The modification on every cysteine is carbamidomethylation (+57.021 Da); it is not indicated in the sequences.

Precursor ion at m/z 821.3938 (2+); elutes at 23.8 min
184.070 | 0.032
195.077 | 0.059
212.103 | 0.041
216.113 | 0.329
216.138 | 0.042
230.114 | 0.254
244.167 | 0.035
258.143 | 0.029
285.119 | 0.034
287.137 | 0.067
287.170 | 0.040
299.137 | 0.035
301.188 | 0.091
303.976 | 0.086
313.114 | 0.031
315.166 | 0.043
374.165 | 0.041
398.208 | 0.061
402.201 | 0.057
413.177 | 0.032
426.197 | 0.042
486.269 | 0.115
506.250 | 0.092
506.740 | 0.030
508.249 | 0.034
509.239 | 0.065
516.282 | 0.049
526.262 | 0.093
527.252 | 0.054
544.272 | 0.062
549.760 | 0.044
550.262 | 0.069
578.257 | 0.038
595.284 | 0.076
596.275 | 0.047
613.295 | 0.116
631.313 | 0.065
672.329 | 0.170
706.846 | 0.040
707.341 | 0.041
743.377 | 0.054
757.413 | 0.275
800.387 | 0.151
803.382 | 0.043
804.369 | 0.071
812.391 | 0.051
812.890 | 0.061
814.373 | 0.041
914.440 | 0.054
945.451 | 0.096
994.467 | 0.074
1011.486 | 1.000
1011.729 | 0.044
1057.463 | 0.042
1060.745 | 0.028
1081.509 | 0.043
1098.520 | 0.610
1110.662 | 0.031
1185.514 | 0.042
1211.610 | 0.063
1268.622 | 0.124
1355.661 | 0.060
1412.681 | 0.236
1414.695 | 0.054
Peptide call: TQGSGLSPNGAGEGQGPK, probability 99%
Modifications: none | Elemental formula: C66H108N22O27 | Share of listed intensity explained: 68% | Source protein: Bifunctional glutamate/proline--tRNA ligase (EPRS1, A0AAA9TMZ2) | Location: 998-1015 | Species: Bos taurus | Residues the ladder does not order: T1-Q2, G12-E13, G14-Q15, P17-K18
Annotation:
b2-H2O 212.103
b2 230.114
y2 244.167
int SGL 258.143
b3 287.137
int SPN 299.137
y3 301.188
int GSGL 315.166
b4 374.165
b5-H2O 413.177
y5 486.269
y11(2+) 506.250
a6 516.282
b6-H2O 526.262
b6-NH3 527.252
b6 544.272
y12(2+) 549.760
b7-H2O 613.295
b7 631.313
y7 672.329
y16(2+) 706.846
y16(2+) 13C 707.341
y8 743.377
y9 800.387
precursor-H2O(2+) 812.391
precursor-NH3(2+) 812.890
y10 914.440
y11-NH3 994.467
y11 1011.486
y12-NH3 1081.509
y12 1098.520
y13 1211.610
y14 1268.622
y15 1355.661
y16 1412.681

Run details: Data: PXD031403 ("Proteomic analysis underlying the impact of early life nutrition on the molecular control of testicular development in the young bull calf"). The biological material was derived from Bos taurus. Sample details: material: testes parenchyma. Enzyme used for proteolysis: trypsin. MS2 spectra: HCD, acquired on Q Exactive.